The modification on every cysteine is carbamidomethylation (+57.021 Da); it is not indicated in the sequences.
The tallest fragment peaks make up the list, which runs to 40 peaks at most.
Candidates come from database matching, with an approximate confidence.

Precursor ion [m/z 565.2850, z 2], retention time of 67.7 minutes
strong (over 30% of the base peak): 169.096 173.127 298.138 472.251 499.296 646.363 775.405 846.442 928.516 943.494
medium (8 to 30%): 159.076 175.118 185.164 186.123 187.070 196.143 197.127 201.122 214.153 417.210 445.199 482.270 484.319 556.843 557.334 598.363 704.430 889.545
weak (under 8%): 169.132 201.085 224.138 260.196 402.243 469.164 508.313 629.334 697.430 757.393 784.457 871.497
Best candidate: GEPAEFPLNR
P(correct): 99%
Lower-ranked matches: none
Modified residues: none | Formula: C50H76N14O16 | Calculated mass: 1128.5564 Da | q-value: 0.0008 | Neutral mass: 1128.555 Da
Interpreted peaks: 175.118 y1; 402.243 y3; 499.296 y4; 646.363 y5; 775.405 y6; 846.442 y7; 943.494 y8; 472.251 y8^2+; 187.070 b2; 482.270 y4-NH3; 629.334 y5-NH3; 757.393 y6-H2O; 159.076 a2; 169.096 int PA; 201.085 int AE; 298.138 int EPA

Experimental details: Digestion: trypsin. Measurements were performed with Q Exactive as the instrument.